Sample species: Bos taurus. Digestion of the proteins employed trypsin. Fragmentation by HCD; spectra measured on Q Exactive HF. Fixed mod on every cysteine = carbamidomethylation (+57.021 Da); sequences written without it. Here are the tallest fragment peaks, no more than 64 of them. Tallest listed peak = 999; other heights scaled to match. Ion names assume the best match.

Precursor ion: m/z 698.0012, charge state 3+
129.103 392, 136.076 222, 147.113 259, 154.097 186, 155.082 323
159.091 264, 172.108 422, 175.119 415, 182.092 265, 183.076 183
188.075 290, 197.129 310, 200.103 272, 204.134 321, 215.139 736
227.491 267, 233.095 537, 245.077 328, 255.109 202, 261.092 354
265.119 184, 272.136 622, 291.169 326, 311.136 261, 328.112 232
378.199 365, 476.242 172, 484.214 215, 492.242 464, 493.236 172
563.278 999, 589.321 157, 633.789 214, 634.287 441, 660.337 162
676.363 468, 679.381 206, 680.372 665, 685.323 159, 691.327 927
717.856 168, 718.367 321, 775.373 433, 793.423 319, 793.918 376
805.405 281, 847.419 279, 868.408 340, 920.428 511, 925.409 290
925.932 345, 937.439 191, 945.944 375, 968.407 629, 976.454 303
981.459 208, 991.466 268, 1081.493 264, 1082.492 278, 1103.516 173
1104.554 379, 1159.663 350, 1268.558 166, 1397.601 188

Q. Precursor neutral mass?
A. 2090.982 Da, the result of (m/z minus 1.00728) times 3.

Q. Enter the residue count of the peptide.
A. The peptide is 17 residues long.

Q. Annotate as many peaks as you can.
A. 215.14 a2 | 775.37 y13++ | 175.12 y1 | 1104.55 y9 | 868.41 y14++ | 718.37 y6 | 976.45 y8 | 847.42 y7 | 159.09 immonium W | 476.24 y4 | 717.86 y12++ | 660.34 y11++ | 589.32 y5

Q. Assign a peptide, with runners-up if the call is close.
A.
  ELNWDDSKKEEELETAR (0.99)

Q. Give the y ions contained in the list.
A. y1, y4, y5, y6, y7, y8, y9, y11, y12, y13 and y14.